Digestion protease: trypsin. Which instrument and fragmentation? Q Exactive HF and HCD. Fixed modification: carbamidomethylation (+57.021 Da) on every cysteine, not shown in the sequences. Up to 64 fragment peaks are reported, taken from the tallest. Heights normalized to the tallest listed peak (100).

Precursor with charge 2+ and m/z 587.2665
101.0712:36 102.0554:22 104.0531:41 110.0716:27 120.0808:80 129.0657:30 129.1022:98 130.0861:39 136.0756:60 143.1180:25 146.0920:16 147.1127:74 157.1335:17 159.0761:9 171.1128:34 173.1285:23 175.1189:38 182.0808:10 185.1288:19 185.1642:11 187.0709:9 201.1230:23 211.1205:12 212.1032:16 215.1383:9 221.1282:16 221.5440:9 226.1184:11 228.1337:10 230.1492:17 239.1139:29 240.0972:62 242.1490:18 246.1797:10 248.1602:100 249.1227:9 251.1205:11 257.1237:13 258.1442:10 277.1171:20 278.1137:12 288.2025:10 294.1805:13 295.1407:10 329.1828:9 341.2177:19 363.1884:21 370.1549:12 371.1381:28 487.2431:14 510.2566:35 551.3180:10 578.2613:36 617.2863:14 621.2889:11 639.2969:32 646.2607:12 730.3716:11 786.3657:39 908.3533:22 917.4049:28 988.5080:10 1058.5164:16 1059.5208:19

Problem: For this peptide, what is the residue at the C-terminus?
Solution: That is lysine (K).

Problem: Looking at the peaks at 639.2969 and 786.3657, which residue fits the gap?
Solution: That is a gap of 147.0688, so it matches phenylalanine (F) (residue mass 147.0684).

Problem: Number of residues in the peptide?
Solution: 9 residues long.

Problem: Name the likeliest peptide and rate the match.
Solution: QQMFEFDTK (confidence 0.99)

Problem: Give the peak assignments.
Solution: 101.07 [a1] | 102.06 [Imm-E] | 104.05 [Imm-M] | 120.08 [Imm-F] | 129.10 [y1-H2O] | 130.09 [y1-NH3] | 147.11 [y1] | 230.15 [y2-H2O] | 239.11 [b2-H2O] | 240.10 [b2-NH3] | 248.16 [y2] | 249.12 [int(FE-CO)] | 257.12 [b2] | 277.12 [int(FE)] | 363.19 [y3] | 370.15 [b3-H2O] | 371.14 [b3-NH3] | 510.26 [y4] | 578.26 [precursor-H2O^2] | 621.29 [y5-H2O] | 639.30 [y5] | 646.26 [b5-H2O] | 786.37 [y6] | 908.35 [b7-H2O] | 917.40 [y7]

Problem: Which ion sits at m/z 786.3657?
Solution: Ion: y6. m/z: 786.3657. Corresponds to the last 6 residues (FEFDTK), charge 1+.

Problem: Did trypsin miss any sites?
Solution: Zero.

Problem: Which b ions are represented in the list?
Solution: b2.

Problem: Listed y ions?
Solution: y1, y2, y3, y4, y5, y6 and y7.